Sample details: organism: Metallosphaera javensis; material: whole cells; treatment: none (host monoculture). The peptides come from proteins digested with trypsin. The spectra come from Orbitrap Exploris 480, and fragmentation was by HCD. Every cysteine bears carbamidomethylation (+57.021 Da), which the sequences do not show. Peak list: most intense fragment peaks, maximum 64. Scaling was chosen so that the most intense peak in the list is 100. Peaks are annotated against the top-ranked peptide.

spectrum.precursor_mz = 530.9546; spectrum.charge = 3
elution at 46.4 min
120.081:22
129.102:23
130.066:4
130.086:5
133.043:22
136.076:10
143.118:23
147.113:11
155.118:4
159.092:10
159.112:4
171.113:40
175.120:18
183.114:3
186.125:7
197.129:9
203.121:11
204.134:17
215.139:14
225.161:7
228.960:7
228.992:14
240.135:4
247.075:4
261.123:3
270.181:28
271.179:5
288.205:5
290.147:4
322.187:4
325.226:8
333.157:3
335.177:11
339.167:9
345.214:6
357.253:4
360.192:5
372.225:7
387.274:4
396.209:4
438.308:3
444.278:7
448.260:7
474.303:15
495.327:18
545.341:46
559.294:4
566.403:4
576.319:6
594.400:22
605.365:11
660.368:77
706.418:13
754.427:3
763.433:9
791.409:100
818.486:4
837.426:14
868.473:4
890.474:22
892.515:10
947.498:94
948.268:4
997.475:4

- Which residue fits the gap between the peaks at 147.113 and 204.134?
  The two peaks differ by 57.021; this matches glycine (G), residue mass 57.021.

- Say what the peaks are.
  147.11 y1+ +K | 204.13 y2+ +G | 335.18 y3+ +M | 448.26 y4+ +I | 576.32 y5+ +Q | 837.43 y8+ +GGF | 997.48 y9+ +C | 325.23 b3+ +KPV | 438.31 b4+ +L | 495.33 b5+ +G | 594.40 b6+ +V | 754.43 b7+ +C | 868.47 b9+ +GG | 129.10 y1-H2O+ | 130.09 y1-NH3+ | 186.13 y2-H2O+ | 559.29 y5-NH3+ | 566.40 a6+ | 120.08 imm. F | 133.04 imm. C(cam)

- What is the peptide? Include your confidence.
  1. KPVLGVCGGFQIMGK: 99%

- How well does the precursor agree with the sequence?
  The error is -0.1 ppm relative to the theoretical m/z of 530.9547.

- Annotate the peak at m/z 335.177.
  The peak at m/z 335.177 is the ion y3+, which here means the last 3 residues (MGK), charge 1+.

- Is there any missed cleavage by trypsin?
  It has none.